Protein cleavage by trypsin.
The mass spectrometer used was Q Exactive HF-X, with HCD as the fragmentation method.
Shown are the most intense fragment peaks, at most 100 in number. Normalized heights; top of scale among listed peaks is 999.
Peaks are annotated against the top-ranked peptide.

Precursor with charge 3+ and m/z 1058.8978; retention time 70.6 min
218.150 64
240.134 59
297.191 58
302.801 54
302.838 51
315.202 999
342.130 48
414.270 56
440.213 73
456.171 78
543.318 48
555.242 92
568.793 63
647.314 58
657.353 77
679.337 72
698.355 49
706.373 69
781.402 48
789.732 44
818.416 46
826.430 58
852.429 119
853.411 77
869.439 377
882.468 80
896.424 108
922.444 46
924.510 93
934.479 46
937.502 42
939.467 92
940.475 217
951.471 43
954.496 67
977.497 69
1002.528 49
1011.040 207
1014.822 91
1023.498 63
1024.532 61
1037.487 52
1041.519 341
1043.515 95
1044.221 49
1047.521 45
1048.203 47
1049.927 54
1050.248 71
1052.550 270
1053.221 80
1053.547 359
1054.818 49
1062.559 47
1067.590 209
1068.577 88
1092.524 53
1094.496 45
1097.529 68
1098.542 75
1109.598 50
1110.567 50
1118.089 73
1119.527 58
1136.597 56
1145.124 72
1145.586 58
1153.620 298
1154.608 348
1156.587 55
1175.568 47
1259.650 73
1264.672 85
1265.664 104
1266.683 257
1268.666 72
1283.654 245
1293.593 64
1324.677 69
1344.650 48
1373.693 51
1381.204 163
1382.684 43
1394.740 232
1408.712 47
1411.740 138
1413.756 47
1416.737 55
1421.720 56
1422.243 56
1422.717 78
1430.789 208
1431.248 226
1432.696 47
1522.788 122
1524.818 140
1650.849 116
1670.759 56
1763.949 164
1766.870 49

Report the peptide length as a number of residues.
The peptide is 28 residues long.

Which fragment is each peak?
y(2) = 218.150 | y(3)-H2O = 297.191 | y(3) = 315.202 | internal PDE = 342.130 | y(4) = 414.270 | internal ENVP = 440.213 | internal PDEN = 456.171 | internal PDENV = 555.242 | b(10)-NH3++ = 568.793 | y(6) = 657.353 | y(13)++ = 706.373 | b(6) = 781.402 | b(7) = 852.429 | y(8) = 869.439 | b(15)++ = 882.468 | b(8)-NH3 = 922.444 | b(16)-H2O++ = 937.502 | b(8) = 939.467 | y(9) = 940.475 | b(17)-NH3++ = 1002.528 | b(17)++ = 1011.040 | y(10)-H2O = 1023.498 | y(10) = 1041.519 | b(9) = 1052.550 | precursor-NH3+++ = 1053.221 | y(19)-NH3++ = 1053.547 | b(18)++ = 1067.590 | b(19)-NH3++ = 1109.598 | b(19)++ = 1118.089 | y(11)-H2O = 1136.597 | b(20)-NH3++ = 1145.124 | b(10) = 1153.620 | y(11) = 1154.608 | b(22)++ = 1259.650 | b(11) = 1266.683 | y(12) = 1283.654 | b(24)++ = 1381.204 | b(12) = 1394.740 | y(13) = 1411.740 | b(25)-H2O++ = 1421.720 | b(25)-NH3++ = 1422.243 | b(13) = 1522.788 | y(14) = 1524.818 | b(14) = 1650.849 | b(15) = 1763.949

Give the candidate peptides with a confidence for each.
1. VFRTYNASITLQQQLKELTAPDENVPAK - 99%

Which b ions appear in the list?
b6, b7, b8, b9, b10, b11, b12, b13, b14, b15, b17, b18, b19, b22 and b24.